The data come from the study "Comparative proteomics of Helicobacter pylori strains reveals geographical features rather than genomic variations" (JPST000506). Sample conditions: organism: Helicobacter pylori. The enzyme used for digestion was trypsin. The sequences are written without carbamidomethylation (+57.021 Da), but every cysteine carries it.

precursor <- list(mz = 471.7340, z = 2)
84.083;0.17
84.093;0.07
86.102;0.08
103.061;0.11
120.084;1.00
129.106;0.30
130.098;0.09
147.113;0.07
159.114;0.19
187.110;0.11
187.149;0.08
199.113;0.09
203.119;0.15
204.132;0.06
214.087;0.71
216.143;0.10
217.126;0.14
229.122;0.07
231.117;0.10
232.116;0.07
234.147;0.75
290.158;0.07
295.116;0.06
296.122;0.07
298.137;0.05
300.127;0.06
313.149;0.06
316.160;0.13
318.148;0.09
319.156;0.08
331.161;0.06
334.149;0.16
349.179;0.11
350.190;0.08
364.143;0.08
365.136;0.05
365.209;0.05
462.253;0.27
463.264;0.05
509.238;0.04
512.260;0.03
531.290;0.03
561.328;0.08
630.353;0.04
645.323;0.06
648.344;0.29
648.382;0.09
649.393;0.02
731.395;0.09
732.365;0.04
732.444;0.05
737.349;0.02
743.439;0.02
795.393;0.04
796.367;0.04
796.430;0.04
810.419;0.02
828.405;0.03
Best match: FM(+15.99)SVLDSK 99%
Formula: C41H67N9O14S
Calculated mass: 941.4528 Da
Precursor mass error: +0.7 ppm
Explained intensity: 44%
Protein: Large ribosomal subunit protein uL2 (rplB, P56030)
Residues: 15-22
Taxon: Helicobacter pylori
Precursor neutral mass: 941.453 Da
Ions assigned: 84.083 -> immonium K-NH3; 120.084 -> immonium F; 147.113 -> y(1); 234.147 -> y(2); 295.116 -> b(2); 318.148 -> b(3)-CH4SO; 331.161 -> y(3)-H2O; 349.179 -> y(3); 462.253 -> y(4); 561.328 -> y(5); 630.353 -> y(6)-H2O; 648.344 -> y(6); 731.395 -> y(7)-CH4SO; 732.365 -> b(7)-CH4SO; 795.393 -> y(7); 796.367 -> b(7)